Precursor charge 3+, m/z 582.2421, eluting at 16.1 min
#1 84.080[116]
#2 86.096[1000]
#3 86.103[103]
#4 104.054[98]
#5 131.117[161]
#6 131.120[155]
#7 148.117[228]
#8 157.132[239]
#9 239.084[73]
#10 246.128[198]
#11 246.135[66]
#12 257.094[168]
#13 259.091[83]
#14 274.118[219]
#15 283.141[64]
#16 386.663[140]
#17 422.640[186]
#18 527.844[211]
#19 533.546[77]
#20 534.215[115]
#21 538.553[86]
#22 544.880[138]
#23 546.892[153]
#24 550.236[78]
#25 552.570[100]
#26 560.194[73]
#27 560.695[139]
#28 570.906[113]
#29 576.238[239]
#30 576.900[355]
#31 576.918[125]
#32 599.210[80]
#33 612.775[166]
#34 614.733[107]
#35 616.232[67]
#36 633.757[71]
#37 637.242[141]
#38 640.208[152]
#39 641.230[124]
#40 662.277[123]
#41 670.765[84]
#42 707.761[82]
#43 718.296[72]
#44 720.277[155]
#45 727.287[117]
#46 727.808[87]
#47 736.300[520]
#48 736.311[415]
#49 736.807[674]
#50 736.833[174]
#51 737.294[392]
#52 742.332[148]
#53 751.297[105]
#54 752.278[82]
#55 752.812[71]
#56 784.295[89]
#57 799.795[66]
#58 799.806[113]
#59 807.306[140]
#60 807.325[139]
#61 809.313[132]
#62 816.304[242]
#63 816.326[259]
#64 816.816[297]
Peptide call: not identified
Neutral mass: 1743.704 Da

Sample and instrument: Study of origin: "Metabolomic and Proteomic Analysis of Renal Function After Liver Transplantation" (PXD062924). The analysed material came from Homo sapiens. Recorded for this sample: run type: pooled QC; method: iterative MS/MS, 8 µl injection, HSA/immunoglobulin depleted. The proteins were cleaved with trypsin. Fragmentation: CID.